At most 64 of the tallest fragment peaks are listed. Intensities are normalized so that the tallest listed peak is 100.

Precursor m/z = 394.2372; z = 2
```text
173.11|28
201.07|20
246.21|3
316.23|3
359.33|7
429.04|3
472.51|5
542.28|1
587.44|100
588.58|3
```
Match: TVDLLAR
Confidence in the match: 0.99
Modifications: none | Mass error: -0.1 ppm | Backbone bonds with an ion: 4 of 6 | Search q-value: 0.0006 | From protein: Ribonuclease J2 (rnjB, O31760) | Residues: 345-351 | Species: Bacillus subtilis | Stretches of unproven order: T1-V2, A6-R7
Interpreted peaks:
```text
173.11|28 <a2>
201.07|20 <b2>
246.21|3 <y2>
316.23|3 <b3>
359.33|7 <y3>
429.04|3 <?>
472.51|5 <y4>
542.28|1 <b5>
587.44|100 <y5>
588.58|3 <y5 iso1>
```

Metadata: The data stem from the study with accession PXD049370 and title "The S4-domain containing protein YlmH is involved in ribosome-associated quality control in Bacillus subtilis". The analysed material came from Bacillus subtilis subsp. subtilis str. 168. Digestion enzyme: trypsin. Analysis was carried out on Q Exactive Plus. Fragment m/z values are accurate only to about 0.5.